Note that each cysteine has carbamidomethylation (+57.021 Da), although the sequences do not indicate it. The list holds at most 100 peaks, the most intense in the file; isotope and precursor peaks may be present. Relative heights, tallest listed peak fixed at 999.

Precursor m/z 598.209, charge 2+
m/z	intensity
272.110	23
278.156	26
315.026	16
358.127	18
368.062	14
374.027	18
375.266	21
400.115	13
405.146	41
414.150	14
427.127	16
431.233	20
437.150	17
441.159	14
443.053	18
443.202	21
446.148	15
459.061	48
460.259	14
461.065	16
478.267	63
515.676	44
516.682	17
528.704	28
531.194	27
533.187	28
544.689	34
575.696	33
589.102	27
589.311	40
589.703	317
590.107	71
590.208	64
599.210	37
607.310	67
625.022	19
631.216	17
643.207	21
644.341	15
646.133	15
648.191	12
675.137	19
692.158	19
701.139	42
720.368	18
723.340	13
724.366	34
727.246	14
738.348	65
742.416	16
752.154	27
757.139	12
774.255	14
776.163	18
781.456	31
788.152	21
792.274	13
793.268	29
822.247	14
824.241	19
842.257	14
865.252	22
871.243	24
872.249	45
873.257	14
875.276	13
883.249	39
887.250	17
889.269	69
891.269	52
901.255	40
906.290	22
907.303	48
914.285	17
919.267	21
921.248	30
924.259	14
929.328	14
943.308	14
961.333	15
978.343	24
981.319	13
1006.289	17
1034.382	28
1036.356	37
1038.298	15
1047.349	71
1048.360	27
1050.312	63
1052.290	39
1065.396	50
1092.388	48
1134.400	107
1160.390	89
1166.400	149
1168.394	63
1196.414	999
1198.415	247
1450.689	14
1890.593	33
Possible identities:
#1 MSADMESIMK and an iron(III) ion in place of three protons (+52.911 Da), position not fixed by the fragments - tentative, 40%
#2 something else - tentative, 60%
Annotated peaks:
m/z 1047.349: y9-17
m/z 889.269: y7-17
m/z 607.310: y5
m/z 738.348: y6
m/z 478.267: y4
m/z 589.311: y5-18
m/z 589.102: b5
m/z 1048.360: y9-17 13C
m/z 278.156: y2
m/z 272.110: b3-18
m/z 906.290: y7
m/z 460.259: y4-18

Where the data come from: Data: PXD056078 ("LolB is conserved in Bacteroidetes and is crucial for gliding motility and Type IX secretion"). The sample was sourced from Flavobacterium johnsoniae. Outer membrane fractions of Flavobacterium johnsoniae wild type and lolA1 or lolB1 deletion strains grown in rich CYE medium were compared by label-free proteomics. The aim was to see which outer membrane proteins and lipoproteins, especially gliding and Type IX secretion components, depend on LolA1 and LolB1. Protein digestion was performed with trypsin. MS/MS acquired on timsTOF Pro.